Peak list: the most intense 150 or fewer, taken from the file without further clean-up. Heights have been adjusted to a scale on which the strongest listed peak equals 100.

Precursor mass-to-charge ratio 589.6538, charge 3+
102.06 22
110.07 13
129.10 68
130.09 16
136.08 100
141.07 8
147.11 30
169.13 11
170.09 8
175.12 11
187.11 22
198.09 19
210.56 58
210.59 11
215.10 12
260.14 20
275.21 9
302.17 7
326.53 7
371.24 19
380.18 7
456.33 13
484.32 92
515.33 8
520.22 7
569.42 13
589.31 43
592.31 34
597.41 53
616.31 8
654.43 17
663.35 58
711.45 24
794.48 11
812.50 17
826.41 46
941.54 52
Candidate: RTILIGGTEYAGEMKK
Est. probability: 0.99
Close rivals: none close
Modified residues: none
Calculated monoisotopic mass: 1765.9397 Da
Precursor error: -0.0 ppm
Intensity explained: 72%
Bonds covered: 11 of 15
Protein match: Phosphoenolpyruvate carboxykinase (ATP) (pckA, P54418)
Protein positions: 183-198
Taxon: Bacillus subtilis
Observed mass: 1765.940 Da
Fragment ions: 102.06 = imm. E; 129.10 = y1-H2O; 130.09 = y1-NH3; 136.08 = imm. Y; 147.11 = y1; 260.14 = internal MK; 275.21 = y2; 371.24 = b3; 456.33 = a4; 484.32 = b4; 592.31 = y5; 597.41 = b5; 654.43 = b6; 663.35 = y6; 711.45 = b7; 794.48 = b8-H2O; 812.50 = b8; 826.41 = y7; 941.54 = b9

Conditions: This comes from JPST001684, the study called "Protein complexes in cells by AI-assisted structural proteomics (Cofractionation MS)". Taxon: Bacillus subtilis subsp. subtilis str. 168. Experimental condition: strain: 168. Enzyme: trypsin. The data come from Q Exactive.